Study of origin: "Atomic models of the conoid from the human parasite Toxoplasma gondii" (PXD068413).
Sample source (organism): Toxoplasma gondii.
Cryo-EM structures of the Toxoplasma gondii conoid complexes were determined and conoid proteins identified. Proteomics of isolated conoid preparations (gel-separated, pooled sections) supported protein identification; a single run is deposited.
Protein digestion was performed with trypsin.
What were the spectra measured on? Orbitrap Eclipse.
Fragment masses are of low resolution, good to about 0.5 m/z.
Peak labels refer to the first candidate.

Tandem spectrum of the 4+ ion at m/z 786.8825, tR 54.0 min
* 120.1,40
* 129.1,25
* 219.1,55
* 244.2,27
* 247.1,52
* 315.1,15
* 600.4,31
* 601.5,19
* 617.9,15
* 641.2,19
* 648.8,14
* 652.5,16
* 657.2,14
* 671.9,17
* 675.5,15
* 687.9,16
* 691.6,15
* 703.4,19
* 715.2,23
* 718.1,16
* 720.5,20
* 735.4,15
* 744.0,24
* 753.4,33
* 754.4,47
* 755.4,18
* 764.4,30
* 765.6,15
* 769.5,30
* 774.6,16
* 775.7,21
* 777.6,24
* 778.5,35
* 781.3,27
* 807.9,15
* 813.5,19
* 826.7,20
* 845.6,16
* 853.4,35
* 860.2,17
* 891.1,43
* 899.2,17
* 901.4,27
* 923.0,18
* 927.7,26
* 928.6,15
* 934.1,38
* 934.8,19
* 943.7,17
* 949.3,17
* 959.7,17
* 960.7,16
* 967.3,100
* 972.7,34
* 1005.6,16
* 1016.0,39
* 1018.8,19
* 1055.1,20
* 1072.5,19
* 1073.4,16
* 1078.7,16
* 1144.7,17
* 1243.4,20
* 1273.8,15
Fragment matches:
y(2) +PK 244.2
y(3) +A 315.1
y(6) +SPT 600.4
y(9) +GED 901.4
y(12) +TAA 1144.7
y(24)^2+ 1243.4
y(26)^3+ +NA 891.1
y(27)^3+ +E 934.1
y(29)^3+ +FV 1016.0
b(2) +VF 247.1
y(1)-H2O 129.1
a(2) 219.1
a(7) 703.4
immonium F 120.1
Likeliest peptide: VFVENAAADANREQEKVETAAGEDSPTAPK
Posterior probability: 0.99
Error: +0.1 ppm; Source protein: Transducin beta-like protein TBL1 (TBL1, A0A125YX34); Protein positions: 535-564; Protein's organism: Toxoplasma gondii; Neutral mass: 3143.501 Da